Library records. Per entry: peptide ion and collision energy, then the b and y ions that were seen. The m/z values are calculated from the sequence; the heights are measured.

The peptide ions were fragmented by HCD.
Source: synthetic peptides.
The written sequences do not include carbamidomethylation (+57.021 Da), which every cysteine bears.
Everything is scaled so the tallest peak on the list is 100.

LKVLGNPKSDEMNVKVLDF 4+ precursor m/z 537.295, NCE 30
166.086	100	y1
242.186	21	b2
281.113	25	y2
341.255	15	b3
438.236	2	b12^3
454.339	4	b4
476.250	3	b13^3
493.266	2	y4
526.809	5	b10^2
584.994	5	b16^3
591.330	24	b11^2
621.361	16	y5
622.689	2	b17^3
625.403	4	b6
656.850	10	b12^2
661.031	13	b18^3
678.363	2	y18^3
713.872	12	b13^2
720.429	7	y6
763.406	11	b14^2
827.453	3	b15^2
834.472	6	y7

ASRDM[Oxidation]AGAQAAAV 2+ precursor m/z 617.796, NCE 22
118.086	1	y1
189.123	12	y2
260.160	4	y3
315.178	1	b3
331.198	3	y4
388.671	1	b8^2
430.204	1	b4
452.701	9	b9^2
459.256	2	y5
488.219	50	b10^2
523.738	100	b11^2
530.293	1	y6
559.256	74	b12^2
577.240	1	b5
587.315	1	y7
648.277	2	b6
658.352	1	y8
705.298	1	b7
776.336	4	b8
904.394	6	b9
975.431	7	b10
1046.468	9	b11
1117.505	2	b12

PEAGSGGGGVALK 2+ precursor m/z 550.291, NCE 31
147.113	17	y1
227.103	97	b2
260.197	11	y2
298.140	34	b3
331.234	13	y3
355.161	6	b4
373.214	1	y9^2
401.725	1	y10^2
430.302	2	y4
437.243	1	y11^2
442.193	5	b5
487.324	2	y5
499.215	1	b6
501.764	2	y12^2
544.345	4	y6
556.236	1	b7
601.367	9	y7
658.388	24	y8
670.279	4	b9
745.420	16	y9
769.348	7	b10
802.442	43	y10
840.385	11	b11
873.479	100	y11
953.469	3	b12
1002.521	30	y12

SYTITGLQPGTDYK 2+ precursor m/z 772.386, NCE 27
147.113	6	y1
251.103	23	b2
310.176	12	y2
352.150	36	b3
425.203	4	y3
465.234	4	b4
526.251	2	y4
540.272	4	y10^2
566.282	7	b5
583.272	4	y5
596.814	1	y11^2
623.304	4	b6
647.338	2	y12^2
680.325	100	y6
736.388	4	b7
808.384	11	y7
864.446	5	b8
921.468	12	y8
978.489	57	y9
1079.537	79	y10
1192.621	15	y11
1293.668	15	y12

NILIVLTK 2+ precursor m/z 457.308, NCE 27
147.113	2	y1
228.134	24	b2
248.160	7	y2
341.218	7	b3
343.744	1	y6^2
361.245	10	y3
400.286	1	y7^2
454.302	1	b4
460.313	13	y4
553.371	1	b5
573.397	27	y5
686.481	100	y6
799.565	2	y7

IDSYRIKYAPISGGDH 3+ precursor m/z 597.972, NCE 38
156.077	100	y1
229.118	17	b2
271.104	18	y2
316.150	3	b3
328.125	13	y3
341.661	23	y7^2
377.180	1	y8^2
385.147	30	y4
438.751	1	b7^2
472.179	100	y5
520.282	7	b8^2
555.801	7	b9^2
585.263	25	y6
604.327	1	b10^2
635.315	11	b5
682.315	37	y7
738.883	1	y13^2
748.399	4	b6
753.353	8	y8
782.399	5	y14^2
839.913	7	y15^2
876.494	13	b7
916.416	2	y9
1039.557	5	b8
1110.594	8	b9
1207.647	2	b10

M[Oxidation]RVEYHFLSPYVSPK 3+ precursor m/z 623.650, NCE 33
147.113	18	y1
244.166	57	y2
266.631	1	b4^2
304.144	1	b2
331.198	38	y3
345.695	5	y6^2
389.211	2	y7^2
416.692	100	b6^2
430.266	6	y4
490.226	43	b7^2
532.255	21	b4
546.768	14	b8^2
587.816	4	y10^2
590.284	28	b9^2
593.329	8	y5
638.811	6	b10^2
669.348	2	y11^2
690.382	31	y6
695.318	55	b5
720.342	13	b11^2
769.877	3	b12^2
777.414	34	y7
813.393	3	b13^2
832.377	20	b6
890.498	26	y8
979.445	2	b7
1037.567	16	y9
1092.530	3	b8
1179.562	4	b9

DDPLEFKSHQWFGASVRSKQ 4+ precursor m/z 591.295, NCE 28
147.076	100	y1
231.061	29	b2
327.182	53	y9^3
328.114	13	b3
441.198	8	b4
490.270	6	y9^2
549.290	8	y14^3
583.309	24	y10^2
598.313	37	y15^3
641.327	45	y16^3
647.339	46	y11^2
679.022	37	y17^3
711.373	85	y18^3
715.868	7	y12^2
759.384	8	y13^2
832.464	14	y8
896.966	9	y15^2
961.487	6	y16^2

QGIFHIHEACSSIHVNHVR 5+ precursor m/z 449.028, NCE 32
175.119	53	y1
186.087	2	b2
206.127	8	y3^2
254.477	8	y6^3
263.148	4	y4^2
274.187	23	y2
312.682	11	y5^2
345.179	3	b9^3
381.212	87	y6^2
411.246	17	y3
437.754	10	y7^2
481.270	16	y8^2
515.916	10	y13^3
517.264	13	b9^2
524.786	31	y9^2
525.289	100	y4
597.280	2	b10^2
599.297	6	y15^3
604.801	20	y10^2
624.358	75	y5
640.320	15	y11^2
648.320	8	y16^3
704.841	8	y12^2
761.417	35	y6
773.371	8	y13^2

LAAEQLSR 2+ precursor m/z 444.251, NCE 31
175.119	11	y1
185.128	44	b2
252.150	2	y4^2
256.166	7	b3
262.151	10	y2
316.672	2	y5^2
352.190	2	y6^2
375.235	17	y3
385.208	1	b4
387.709	2	y7^2
503.294	36	y4
513.267	1	b5
632.336	32	y5
703.373	100	y6
774.410	55	y7